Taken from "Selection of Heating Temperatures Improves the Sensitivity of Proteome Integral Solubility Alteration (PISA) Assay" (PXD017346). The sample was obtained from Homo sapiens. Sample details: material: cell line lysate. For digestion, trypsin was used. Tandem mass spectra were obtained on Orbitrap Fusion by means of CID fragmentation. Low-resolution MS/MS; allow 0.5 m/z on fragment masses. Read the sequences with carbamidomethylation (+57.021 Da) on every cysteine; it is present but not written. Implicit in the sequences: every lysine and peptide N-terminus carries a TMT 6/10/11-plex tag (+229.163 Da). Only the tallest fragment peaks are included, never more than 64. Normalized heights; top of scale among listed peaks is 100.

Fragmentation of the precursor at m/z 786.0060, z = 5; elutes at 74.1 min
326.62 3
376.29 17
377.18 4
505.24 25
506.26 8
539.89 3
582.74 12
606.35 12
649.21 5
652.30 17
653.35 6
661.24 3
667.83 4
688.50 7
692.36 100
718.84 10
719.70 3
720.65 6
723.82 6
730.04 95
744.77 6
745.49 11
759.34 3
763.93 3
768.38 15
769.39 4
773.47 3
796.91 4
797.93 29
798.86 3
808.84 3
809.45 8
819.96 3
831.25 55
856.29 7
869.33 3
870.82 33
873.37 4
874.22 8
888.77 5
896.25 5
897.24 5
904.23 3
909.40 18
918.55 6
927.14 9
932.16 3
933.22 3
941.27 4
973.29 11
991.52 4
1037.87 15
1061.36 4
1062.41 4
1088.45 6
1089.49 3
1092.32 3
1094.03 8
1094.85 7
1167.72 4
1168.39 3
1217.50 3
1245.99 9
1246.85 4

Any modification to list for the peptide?
No modification to report.

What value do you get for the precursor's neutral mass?
Multiplying (m/z − 1.00728) by 5 gives a neutral mass of 3924.994 Da.

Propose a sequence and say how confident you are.
KLPGYTDAALQEAQEIFGVDFDYDEFEK (near certain)

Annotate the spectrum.
- y1, 376.29
- y1 13C, 377.18
- y2, 505.24
- y2 13C, 506.26
- y3, 652.30
- y3 13C, 653.35
- y9^2, 718.84
- y10^2, 768.38
- y12^2, 870.82
- b13^2, 909.40
- y13^2, 927.14
- b14^2, 973.29
- y14^2, 991.52
- b15^2, 1037.87
- b16^2, 1094.03
- b17^2, 1167.72
- b19^2, 1245.99